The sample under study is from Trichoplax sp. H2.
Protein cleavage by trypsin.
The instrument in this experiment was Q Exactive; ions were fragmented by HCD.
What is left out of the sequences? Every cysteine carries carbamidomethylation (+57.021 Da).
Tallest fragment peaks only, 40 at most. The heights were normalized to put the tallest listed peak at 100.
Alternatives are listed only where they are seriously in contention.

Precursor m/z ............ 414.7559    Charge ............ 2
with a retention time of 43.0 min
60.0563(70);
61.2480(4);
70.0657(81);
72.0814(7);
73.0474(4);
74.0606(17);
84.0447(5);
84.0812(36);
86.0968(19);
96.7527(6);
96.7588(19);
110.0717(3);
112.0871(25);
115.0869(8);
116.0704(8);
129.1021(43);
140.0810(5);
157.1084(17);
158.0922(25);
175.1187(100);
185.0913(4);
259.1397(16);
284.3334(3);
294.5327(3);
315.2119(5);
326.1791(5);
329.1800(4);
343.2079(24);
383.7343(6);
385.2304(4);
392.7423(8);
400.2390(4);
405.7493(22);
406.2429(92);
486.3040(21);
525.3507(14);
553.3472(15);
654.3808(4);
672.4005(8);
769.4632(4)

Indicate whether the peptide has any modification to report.
None to report.

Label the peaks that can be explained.
175.1187 y(1) +R
486.3040 y(4) +PLT
672.4005 y(6) +SV
343.2079 b(3) +RSV
553.3472 b(5) +PL
654.3808 b(6) +T
157.1084 y(1)-H2O
158.0922 y(1)-NH3
259.1397 y(2)-NH3
326.1791 b(3)-NH3
315.2119 a(3)
525.3507 a(5)
405.7493 parent-H2O 2+
406.2429 parent-NH3 2+
70.0657 immonium P
72.0814 immonium V
74.0606 immonium T
86.0968 immonium L/I
112.0871 immonium R-NH3

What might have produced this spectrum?
* RSVPLTR (prob. 95%)